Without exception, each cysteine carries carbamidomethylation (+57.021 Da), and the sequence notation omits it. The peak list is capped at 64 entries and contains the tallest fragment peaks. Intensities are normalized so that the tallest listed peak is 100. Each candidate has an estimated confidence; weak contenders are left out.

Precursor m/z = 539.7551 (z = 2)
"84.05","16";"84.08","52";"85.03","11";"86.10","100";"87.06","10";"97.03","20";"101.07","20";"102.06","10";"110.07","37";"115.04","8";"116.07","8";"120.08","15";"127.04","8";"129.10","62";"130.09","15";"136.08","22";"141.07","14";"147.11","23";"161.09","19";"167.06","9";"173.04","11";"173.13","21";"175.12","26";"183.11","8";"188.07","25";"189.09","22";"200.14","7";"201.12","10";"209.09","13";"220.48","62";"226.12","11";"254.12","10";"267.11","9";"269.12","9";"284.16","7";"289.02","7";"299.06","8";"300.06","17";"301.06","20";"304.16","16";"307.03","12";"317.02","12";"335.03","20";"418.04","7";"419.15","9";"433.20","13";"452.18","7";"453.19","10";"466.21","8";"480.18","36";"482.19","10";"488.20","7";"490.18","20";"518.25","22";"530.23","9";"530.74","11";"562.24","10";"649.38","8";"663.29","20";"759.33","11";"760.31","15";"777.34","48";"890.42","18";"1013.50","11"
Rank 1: TSINTEEER
Posterior probability: 99%
Formula: C42H71N13O20 | Calculated monoisotopic mass: 1077.4938 Da | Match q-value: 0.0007 | Order not fixed by the main ion series: T1-S2
Interpreted peaks: 84.05 = Imm-E-H2O | 86.10 = Imm-L/I | 87.06 = Imm-N | 102.06 = Imm-E | 161.09 = a2 | 175.12 = y1 | 189.09 = b2 | 284.16 = b3-H2O | 304.16 = y2 | 433.20 = y3 | 530.74 = precursor-H2O++ | 562.24 = y4 | 663.29 = y5 | 759.33 = y6-H2O | 760.31 = y6-NH3 | 777.34 = y6 | 890.42 = y7

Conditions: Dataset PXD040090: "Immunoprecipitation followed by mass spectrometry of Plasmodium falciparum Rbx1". Organism: Plasmodium falciparum 3D7. Sample conditions: treatment: Myc-Trap immunoprecipitation; extract: anti-Myc immunoprecipitate eluate. The protease here was trypsin. Spectra from Q Exactive HF, fragmentation method HCD.